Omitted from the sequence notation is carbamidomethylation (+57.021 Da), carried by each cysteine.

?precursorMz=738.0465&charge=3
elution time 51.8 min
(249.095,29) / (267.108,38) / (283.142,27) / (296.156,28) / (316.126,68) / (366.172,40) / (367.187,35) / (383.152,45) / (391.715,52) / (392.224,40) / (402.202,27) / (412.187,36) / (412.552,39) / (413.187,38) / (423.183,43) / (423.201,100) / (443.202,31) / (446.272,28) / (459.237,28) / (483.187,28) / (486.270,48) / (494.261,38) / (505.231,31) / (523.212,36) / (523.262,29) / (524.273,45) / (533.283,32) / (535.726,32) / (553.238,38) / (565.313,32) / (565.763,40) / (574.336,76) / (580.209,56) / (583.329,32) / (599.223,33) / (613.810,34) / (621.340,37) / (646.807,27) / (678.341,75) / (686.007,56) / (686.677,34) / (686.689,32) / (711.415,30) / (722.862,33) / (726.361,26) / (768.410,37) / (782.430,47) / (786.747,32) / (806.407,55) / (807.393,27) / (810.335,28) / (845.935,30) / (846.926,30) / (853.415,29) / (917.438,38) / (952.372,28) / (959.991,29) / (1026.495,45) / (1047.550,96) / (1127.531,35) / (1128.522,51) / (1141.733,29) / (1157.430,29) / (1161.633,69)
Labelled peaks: 423.201 b4, 574.336 y5, 678.341 y12-H2O^2+, 391.715 y7^2+, 782.430 y7, 1026.495 y9, 768.410 b7, 621.340 b6, 1127.531 y10, 613.810 y11^2+, 722.862 y13^2+, 505.231 y9-NH3^2+, 845.935 y15^2+, 959.991 y17^2+, 483.187 TDEH internal, 446.272 y4
Candidate peptides: {"GVHEVVFAFVTDEHAQGTLR": "99%"}
Chemical formula: C99H150N28O30
Error: +4.7 ppm
Intensity explained: 28%
Bonds covered: 11 of 19
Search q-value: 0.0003
Protein: Glucagon receptor (GCGR, P47871)
Location: 359-378
Cleavage: one end was not made by the enzyme
Order not shown by the fragments: G1-H3, A8-F9, D12-E13, H14-A15, G17-R20

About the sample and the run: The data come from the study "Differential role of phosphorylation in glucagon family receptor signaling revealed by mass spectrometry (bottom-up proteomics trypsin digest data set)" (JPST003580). Derived from Homo sapiens. Conditions of this sample: strain: FreeStyle 293-F; material: cells; treatment: vehicle (DMSO); time: 10 min. The peptides result from digestion with trypsin.